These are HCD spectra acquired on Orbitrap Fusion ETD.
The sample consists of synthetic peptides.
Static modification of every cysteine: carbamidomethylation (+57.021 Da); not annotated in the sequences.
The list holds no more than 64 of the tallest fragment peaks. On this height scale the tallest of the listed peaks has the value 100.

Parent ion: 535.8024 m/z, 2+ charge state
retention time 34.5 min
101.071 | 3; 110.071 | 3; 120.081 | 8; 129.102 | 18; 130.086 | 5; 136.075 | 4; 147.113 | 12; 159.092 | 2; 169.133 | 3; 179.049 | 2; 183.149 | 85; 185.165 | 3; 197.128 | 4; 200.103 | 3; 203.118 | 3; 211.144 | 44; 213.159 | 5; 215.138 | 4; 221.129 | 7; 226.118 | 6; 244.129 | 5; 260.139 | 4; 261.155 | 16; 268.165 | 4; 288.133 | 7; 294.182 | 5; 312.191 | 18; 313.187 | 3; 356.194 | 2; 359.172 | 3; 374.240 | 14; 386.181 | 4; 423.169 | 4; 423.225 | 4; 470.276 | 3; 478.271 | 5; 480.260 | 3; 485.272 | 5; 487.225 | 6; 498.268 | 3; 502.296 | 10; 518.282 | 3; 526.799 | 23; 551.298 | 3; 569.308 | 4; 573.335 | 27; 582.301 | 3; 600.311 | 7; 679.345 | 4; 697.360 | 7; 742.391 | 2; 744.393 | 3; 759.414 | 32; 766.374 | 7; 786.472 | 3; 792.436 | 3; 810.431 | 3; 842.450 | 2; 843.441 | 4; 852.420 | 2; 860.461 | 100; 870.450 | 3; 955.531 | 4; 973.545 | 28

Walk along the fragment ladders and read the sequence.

For the precursor at m/z 535.8024 in charge state 2+, the neutral mass is 1069.590 Da.

We read the y series from the C-terminus, starting from water plus a proton (19.018):
y1 147.113: +128.095 = K
y2 261.155: +114.042 = N
y3 374.240: +113.085 = L/I
y4 502.296: +128.056 = Q
y5 573.335: +71.039 = A
y6 759.414: +186.079 = W
y7 860.461: +101.047 = T
y8 973.545: +113.084 = L/I
Step from the final y ion to the whole peptide (MH+): 97.05 = P

Here is the b series, read from the N-terminus and starting from a proton (1.007):
b2 211.144: +210.137 = perhaps L/I + P (order unknown)
b3 312.191: +101.047 = T
b4 498.268: +186.077 = W
b5 569.308: +71.040 = A
b6 697.360: +128.052 = Q
The gap from the last b ion to the whole peptide (MH+, less water) is 355.23, which corresponds to an open gap

Match: PLTWAQLNK, calculated mass 1069.592 Da. The mass differences alone cannot distinguish L from I.

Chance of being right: 0.99
Peaks accounted for: y7 = 860.46, a2 = 183.15, b2 = 211.14, y6 = 759.41, y8 = 973.55, y5 = 573.34, precursor-18^2 = 526.80, b3 = 312.19, y1-18 = 129.10, y2 = 261.16, y3 = 374.24, y1 = 147.11, y4 = 502.30, int. TW = 288.13, b6 = 697.36, int. TWAQ = 487.23, y1-17 = 130.09, y4-17 = 485.27, y8-18^2 = 478.27, b3-18 = 294.18, y2-17 = 244.13, y7-17 = 843.44, int. LT = 215.14, int. TW-28 = 260.14, int. LT-18 = 197.13, int. WAQ = 386.18, y8-18 = 955.53, b5 = 569.31, int. AQ = 200.10, int. AQL = 313.19, int. TWA = 359.17, b4 = 498.27, a4 = 470.28, b5-18 = 551.30, b7-18 = 792.44, imm. Q = 101.07, b4-18 = 480.26, y6-17 = 742.39, int. QLN = 356.19, imm. W = 159.09, y7-18 = 842.45